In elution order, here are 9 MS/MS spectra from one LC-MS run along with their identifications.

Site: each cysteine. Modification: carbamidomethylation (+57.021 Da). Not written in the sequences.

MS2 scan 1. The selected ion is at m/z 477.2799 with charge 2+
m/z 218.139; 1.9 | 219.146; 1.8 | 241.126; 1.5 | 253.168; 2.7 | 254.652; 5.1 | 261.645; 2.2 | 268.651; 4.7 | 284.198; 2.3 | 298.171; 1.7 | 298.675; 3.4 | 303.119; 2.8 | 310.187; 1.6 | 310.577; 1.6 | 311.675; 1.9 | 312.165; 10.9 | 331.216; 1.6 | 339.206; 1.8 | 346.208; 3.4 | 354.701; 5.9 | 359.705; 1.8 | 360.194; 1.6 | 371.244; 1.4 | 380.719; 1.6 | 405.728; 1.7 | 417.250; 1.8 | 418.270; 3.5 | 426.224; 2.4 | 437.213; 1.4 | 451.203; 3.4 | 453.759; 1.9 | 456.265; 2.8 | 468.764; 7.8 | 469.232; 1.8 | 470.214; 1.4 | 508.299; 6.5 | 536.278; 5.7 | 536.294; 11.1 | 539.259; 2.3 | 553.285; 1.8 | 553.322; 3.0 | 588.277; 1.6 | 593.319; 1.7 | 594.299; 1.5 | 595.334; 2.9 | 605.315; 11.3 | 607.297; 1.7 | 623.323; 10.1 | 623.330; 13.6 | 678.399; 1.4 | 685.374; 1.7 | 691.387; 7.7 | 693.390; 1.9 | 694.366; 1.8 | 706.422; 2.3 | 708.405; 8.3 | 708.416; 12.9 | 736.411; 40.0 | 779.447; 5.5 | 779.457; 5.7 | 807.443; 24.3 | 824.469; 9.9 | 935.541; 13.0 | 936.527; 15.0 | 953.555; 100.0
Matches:
#1 IREHSLAK (0.85)
Bond coverage: 4 of 7; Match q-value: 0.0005; Observed mass: 952.545 Da; Residues whose order the peaks leave open: I1-H4
Fragment matches: 953.555 prec+, 736.411 b(6)+, 807.443 b(7)+, 708.416 a(6)+, 605.315 b(5)-H2O+, 536.294 b(4)+, 312.165 b(5)++, 623.323 b(5)+, 468.764 prec-NH3++, 508.299 a(4)+, 779.457 a(7)+, 268.651 b(4)++, 418.270 y(4)+, 595.334 a(5)+, 253.168 b(2)-NH3+, 359.705 b(6)-H2O++, 360.194 b(6)-NH3++, 371.244 a(3)+

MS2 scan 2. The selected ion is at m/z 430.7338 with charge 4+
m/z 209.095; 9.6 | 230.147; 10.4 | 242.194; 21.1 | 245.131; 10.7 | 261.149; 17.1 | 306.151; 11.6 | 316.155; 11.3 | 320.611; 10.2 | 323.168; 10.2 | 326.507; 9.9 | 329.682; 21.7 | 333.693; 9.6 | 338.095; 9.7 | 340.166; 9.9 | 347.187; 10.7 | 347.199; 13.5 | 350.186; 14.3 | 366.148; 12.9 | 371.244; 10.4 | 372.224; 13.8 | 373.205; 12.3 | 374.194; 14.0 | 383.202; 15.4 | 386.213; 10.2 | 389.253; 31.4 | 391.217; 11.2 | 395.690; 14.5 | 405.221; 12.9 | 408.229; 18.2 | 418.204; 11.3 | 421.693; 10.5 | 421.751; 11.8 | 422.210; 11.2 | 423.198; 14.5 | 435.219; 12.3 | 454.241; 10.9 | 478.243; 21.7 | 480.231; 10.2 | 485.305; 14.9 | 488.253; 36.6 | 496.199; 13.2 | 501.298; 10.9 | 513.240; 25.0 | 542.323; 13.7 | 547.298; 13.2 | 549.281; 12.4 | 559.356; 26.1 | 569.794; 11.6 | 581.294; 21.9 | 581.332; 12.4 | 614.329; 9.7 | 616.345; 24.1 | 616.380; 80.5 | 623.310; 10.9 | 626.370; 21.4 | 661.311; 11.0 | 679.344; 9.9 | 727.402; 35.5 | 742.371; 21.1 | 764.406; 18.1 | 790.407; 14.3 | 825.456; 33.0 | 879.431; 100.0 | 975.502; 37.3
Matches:
#1 HTKPTQADPQGGIKNK (0.90)
Bond coverage: 6 of 15; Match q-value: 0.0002; Observed mass: 1718.906 Da; Residues whose order the peaks leave open: H1-Q6, P9-Q10, G12-I13, K14-K16
Fragment matches: 879.431 b(8)+, 616.380 y(6)+, 727.402 y(7)-NH3+, 389.253 y(3)+, 559.356 y(5)+, 581.294 b(11)++, 764.406 b(7)+, 485.305 y(4)-NH3+, 350.186 b(3)-NH3+, 374.194 b(7)-NH3++, 372.224 y(3)-NH3+, 542.323 y(5)-NH3+, 547.298 b(5)-H2O+, 569.794 y(11)-NH3++, 347.187 b(6)++, 371.244 y(3)-H2O+, 480.231 b(9)-NH3++

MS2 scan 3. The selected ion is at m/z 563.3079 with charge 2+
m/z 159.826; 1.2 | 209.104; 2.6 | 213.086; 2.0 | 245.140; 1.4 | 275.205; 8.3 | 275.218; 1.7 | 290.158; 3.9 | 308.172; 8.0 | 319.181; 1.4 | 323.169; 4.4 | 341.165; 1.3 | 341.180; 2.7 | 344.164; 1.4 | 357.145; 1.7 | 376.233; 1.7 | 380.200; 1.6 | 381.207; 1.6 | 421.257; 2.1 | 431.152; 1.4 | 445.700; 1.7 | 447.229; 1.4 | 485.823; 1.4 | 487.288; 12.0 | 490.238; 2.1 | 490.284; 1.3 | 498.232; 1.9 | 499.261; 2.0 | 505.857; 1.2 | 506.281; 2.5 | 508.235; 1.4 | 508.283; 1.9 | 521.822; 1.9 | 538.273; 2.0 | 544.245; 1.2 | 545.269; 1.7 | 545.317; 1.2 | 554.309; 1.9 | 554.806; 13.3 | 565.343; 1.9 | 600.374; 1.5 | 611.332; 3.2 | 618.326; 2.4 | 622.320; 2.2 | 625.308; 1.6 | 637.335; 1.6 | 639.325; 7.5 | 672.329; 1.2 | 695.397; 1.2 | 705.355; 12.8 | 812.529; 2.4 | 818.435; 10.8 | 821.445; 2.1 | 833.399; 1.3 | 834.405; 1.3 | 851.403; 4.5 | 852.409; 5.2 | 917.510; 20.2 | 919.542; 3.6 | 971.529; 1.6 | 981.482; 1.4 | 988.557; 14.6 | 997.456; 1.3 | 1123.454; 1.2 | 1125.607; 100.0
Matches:
#1 HAVISMPDKK (0.99)
Bond coverage: 7 of 9; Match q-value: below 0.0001; Observed mass: 1124.601 Da; Residues whose order the peaks leave open: P7-D8
Fragment matches: 1125.607 prec+, 917.510 y(8)+, 988.557 y(9)+, 705.355 y(6)+, 487.288 y(4)+, 818.435 y(7)+, 275.205 y(2)+, 308.172 b(3)+, 639.325 b(6)+, 851.403 b(8)+, 290.158 b(3)-H2O+, 611.332 a(6)+, 341.180 internal PDK, 209.104 b(2)+, 618.326 y(5)+, 421.257 b(4)+, 508.283 b(5)+, 554.309 prec-H2O++, 971.529 y(9)-NH3+, 490.284 b(5)-H2O+, 834.405 b(8)-H2O+ iso1, 833.399 b(8)-H2O+

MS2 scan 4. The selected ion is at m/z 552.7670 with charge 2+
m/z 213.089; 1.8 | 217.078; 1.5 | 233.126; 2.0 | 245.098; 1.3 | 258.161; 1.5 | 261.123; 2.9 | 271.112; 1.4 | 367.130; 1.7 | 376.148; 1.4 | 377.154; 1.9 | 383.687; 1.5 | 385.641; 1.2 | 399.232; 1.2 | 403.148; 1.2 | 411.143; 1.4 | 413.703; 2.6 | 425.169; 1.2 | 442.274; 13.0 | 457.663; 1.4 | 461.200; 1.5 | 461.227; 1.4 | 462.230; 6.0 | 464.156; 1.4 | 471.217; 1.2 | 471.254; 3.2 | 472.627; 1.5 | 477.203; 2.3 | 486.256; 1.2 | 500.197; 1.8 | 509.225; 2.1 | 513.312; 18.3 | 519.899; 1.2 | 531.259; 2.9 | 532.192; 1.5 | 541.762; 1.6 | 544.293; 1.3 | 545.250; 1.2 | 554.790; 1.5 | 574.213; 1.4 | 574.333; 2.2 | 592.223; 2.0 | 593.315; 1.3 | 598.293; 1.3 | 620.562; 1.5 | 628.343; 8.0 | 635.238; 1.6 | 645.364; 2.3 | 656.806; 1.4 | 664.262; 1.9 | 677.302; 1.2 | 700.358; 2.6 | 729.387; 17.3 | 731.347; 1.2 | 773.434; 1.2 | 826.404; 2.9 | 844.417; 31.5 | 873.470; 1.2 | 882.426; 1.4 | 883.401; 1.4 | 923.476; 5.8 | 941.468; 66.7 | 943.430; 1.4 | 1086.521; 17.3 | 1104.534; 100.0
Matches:
#1 YPDTDAPAVR (0.99)
Bond coverage: 6 of 9; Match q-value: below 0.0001; Observed mass: 1103.519 Da; Residues whose order the peaks leave open: P7-R10
Fragment matches: 1104.534 prec+, 941.468 y(9)+, 844.417 y(8)+, 513.312 y(5)+, 729.387 y(7)+, 442.274 y(4)+, 628.343 y(6)+, 462.230 y(9)-H2O++, 826.404 y(8)-H2O+, 261.123 b(2)+, 413.703 y(8)-H2O++, 477.203 b(4)+, 233.126 a(2)+, 592.223 b(5)+, 500.197 internal PDTDA, 213.089 internal PD, 376.148 b(3)+, 574.213 b(5)-H2O+, 403.148 internal DTDA

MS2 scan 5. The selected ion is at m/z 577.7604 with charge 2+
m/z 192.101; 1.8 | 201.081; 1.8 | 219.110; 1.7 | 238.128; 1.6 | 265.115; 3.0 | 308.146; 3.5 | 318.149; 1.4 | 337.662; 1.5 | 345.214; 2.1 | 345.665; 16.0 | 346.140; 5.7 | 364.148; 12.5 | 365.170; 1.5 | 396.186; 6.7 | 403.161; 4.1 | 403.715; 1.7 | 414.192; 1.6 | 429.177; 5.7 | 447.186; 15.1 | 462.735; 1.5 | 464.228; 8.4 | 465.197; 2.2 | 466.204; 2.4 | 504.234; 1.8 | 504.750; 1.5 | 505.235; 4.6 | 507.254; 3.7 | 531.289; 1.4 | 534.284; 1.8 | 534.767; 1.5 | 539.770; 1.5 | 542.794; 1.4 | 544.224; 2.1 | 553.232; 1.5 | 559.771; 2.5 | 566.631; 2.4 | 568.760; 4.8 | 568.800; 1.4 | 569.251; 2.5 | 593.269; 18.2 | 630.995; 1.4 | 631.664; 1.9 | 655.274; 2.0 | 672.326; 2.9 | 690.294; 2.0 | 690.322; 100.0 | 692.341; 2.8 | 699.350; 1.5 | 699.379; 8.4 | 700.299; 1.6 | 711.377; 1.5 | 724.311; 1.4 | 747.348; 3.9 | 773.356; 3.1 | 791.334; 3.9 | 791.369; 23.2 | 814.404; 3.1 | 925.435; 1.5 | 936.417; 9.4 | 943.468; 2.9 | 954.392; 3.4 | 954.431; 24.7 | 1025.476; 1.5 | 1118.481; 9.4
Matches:
#1 EAYTPEMSAR (0.99)
Bond coverage: 6 of 9; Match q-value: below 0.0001; Observed mass: 1153.506 Da; Residues whose order the peaks leave open: M7-R10
Fragment matches: 690.322 y(6)+, 954.431 y(8)+, 791.369 y(7)+, 593.269 y(5)+, 345.665 y(6)++, 447.186 b(4)-H2O+, 364.148 b(3)+, 936.417 y(8)-H2O+, 464.228 y(4)+, 396.186 y(7)++, 346.140 b(3)-H2O+, 568.760 prec-H2O++, 773.356 y(7)-H2O+, 569.251 prec-NH3++, 465.197 b(4)+, 504.234 y(9)-H2O++, 1025.476 y(9)+

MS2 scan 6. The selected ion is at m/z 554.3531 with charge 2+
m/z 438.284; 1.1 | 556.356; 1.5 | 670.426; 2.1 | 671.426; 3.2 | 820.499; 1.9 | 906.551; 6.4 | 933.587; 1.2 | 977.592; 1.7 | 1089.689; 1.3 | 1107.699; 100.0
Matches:
#1 LAPRPVSVLR (0.90)
Bond coverage: 3 of 9; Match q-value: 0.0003; Observed mass: 1106.692 Da; Residues whose order the peaks leave open: L1-R4, P5-V8
Fragment matches: 1107.699 prec+, 906.551 y(8)-NH3+, 670.426 y(6)+, 820.499 b(8)+, 977.592 y(9)-NH3+, 556.356 y(5)-NH3+, 933.587 b(9)+, 438.284 b(4)+

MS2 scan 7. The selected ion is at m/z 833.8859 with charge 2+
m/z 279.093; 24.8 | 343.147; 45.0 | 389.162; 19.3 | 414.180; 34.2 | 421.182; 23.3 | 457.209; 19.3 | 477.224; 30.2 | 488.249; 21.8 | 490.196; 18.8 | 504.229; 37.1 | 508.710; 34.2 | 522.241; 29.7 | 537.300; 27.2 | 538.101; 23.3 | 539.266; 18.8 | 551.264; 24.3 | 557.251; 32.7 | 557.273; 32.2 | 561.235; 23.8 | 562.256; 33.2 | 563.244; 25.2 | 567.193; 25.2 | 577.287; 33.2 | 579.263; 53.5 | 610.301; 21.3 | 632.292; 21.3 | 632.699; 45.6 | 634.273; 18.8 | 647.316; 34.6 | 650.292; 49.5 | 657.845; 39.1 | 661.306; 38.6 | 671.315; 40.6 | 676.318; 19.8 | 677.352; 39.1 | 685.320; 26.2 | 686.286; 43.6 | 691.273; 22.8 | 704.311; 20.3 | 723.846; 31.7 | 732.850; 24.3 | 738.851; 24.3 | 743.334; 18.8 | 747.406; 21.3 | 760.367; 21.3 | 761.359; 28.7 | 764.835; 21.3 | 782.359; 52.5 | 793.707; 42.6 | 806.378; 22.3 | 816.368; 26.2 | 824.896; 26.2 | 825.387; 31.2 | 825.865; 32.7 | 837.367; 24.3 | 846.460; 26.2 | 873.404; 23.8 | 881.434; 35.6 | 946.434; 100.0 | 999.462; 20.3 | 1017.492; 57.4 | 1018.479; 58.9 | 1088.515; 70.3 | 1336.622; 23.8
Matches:
#1 AMQTFAAWNANEGAGK (0.90)
Bond coverage: 6 of 15; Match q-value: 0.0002; Observed mass: 1665.757 Da; Residues whose order the peaks leave open: A1-M2, T4-F5, N9-K16
Fragment matches: 946.434 y(9)+, 1088.515 y(11)+, 1017.492 y(10)+, 579.263 b(5)+, 650.292 b(6)+, 414.180 b(4)-H2O+, 557.273 y(6)-H2O+, 723.846 y(14)-H2O++, 825.387 prec-NH3++, 824.896 prec-H2O++, 551.264 a(5)+, 732.850 y(14)++, 1336.622 y(13)+, 632.292 b(6)-H2O+, 760.367 y(8)+, 704.311 b(7)-NH3+, 999.462 y(10)-H2O+, 743.334 y(8)-NH3+

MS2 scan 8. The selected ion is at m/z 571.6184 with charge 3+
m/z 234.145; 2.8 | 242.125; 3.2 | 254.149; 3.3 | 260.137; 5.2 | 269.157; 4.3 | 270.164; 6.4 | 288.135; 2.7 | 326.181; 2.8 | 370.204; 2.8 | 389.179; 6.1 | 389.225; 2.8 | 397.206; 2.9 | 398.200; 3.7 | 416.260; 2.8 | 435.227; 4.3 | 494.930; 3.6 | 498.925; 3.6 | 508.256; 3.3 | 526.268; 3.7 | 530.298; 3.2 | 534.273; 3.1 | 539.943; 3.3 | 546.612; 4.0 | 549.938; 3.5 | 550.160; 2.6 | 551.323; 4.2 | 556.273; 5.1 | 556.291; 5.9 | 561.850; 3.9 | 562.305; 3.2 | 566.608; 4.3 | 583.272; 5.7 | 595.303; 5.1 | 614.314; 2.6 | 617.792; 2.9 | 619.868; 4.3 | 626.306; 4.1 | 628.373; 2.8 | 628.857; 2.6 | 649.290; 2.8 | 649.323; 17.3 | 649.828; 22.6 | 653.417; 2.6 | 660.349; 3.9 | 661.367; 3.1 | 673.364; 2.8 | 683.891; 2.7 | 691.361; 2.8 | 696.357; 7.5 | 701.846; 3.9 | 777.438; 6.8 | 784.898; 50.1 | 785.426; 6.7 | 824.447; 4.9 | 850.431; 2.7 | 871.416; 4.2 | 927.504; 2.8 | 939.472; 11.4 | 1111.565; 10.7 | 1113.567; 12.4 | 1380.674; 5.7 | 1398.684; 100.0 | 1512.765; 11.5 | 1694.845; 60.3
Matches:
#1 GSGITWTADKLDAYSK (0.99)
Bond coverage: 10 of 15; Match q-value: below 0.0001; Observed mass: 1711.833 Da; Residues whose order the peaks leave open: G1-S2, G3-I4, T7-A8, D12-A13, S15-K16
Fragment matches: 1398.684 y(12)+, 784.898 y(14)++, 649.828 b(13)-H2O++, 649.323 y(11)++, 1113.567 b(11)-NH3+, 939.472 y(8)+, 1111.565 y(10)+, 696.357 y(6)+, 389.179 internal TWT, 556.291 y(10)++, 583.272 y(5)+, 1380.674 y(12)-H2O+, 260.137 internal TW-CO, 824.447 y(7)+, 398.200 b(5)-H2O+, 397.206 y(3)+, 234.145 y(2)+, 288.135 internal TW

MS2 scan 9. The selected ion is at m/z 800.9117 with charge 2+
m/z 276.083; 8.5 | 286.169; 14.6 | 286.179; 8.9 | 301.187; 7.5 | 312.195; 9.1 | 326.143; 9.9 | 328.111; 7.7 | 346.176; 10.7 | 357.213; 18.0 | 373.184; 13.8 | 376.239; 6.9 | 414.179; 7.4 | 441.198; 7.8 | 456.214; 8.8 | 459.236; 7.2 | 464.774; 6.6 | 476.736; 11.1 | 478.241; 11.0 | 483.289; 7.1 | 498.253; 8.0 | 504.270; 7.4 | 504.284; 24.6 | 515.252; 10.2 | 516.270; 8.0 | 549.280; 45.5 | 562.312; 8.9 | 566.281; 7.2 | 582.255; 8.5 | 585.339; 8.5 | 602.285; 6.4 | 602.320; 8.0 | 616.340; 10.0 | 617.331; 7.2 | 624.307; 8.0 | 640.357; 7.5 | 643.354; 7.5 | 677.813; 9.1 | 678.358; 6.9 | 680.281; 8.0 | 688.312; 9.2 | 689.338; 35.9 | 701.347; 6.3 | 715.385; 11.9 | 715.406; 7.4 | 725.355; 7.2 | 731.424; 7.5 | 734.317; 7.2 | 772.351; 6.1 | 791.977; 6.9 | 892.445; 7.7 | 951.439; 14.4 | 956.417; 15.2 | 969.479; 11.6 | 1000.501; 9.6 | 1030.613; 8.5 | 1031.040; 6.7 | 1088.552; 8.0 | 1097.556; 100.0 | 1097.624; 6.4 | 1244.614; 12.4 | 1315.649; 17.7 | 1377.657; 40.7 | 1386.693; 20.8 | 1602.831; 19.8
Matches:
#1 TIAAFPEVEFVYSK (0.90)
Bond coverage: 6 of 13; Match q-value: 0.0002; Observed mass: 1599.809 Da; Residues whose order the peaks leave open: T1-I2, E7-E9, F10-K14
Fragment matches: 1097.556 y(9)+, 549.280 y(9)++, 504.284 b(5)+, 1386.693 y(12)+, 357.213 b(4)+, 1315.649 y(11)+, 1244.614 y(10)+, 1000.501 y(8)+, 286.179 b(3)+, 643.354 y(5)+, 602.285 internal PEVEF, 701.347 internal PEVEFV

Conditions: organism=Caulobacter vibrioides NA1000. Sample conditions: strain: NA1000; medium: PYE. Protease for the digest: trypsin. Measured on timsTOF Pro.